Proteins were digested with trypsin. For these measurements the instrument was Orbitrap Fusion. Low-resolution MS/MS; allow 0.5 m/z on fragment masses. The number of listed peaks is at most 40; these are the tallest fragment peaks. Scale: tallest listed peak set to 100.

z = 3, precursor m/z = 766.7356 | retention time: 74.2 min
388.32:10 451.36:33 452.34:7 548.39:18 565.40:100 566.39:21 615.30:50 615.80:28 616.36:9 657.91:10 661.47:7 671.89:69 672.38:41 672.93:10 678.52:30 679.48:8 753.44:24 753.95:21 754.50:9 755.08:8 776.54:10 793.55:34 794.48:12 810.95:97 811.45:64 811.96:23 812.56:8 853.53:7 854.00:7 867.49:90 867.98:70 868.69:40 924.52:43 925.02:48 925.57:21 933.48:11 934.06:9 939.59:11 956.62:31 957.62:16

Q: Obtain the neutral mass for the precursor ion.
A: The expression (m/z − 1.00728) × 3 evaluates to 2297.185 Da.

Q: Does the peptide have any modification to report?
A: Yes. Mods: a TMTpro tag on the N-terminus and a TMTpro tag on K14.

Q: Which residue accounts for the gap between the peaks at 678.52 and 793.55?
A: The two peaks differ by 115.03; this matches aspartate (D), residue mass 115.03.

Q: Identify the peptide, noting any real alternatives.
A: (tmtpro)-HSYTASYDIYDLNK(tmtpro), 99%

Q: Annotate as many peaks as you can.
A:
451.36 → y(1)+
452.34 → y(1)+ iso1
548.39 → y(2)-NH3+
565.40 → y(2)+
566.39 → y(2)+ iso1
615.30 → b(8)++
661.47 → y(3)-NH3+
671.89 → b(9)++
678.52 → y(3)+
679.48 → y(3)+ iso1
753.44 → b(10)++ or y(10)++
776.54 → y(4)-NH3+
793.55 → y(4)+
794.48 → y(4)+ iso1
810.95 → b(11)++
867.49 → b(12)++
924.52 → b(13)++
933.48 → b(6)-H2O+
939.59 → y(5)-NH3+
956.62 → y(5)+
957.62 → y(5)+ iso1

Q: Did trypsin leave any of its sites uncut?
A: None present.

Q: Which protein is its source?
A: Dipeptidyl peptidase 4 (DPP4, F6VRB0), residues 126 to 139 (other genes whose proteins hold it: 1).

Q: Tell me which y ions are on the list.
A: y1, y2, y3, y4 and y5.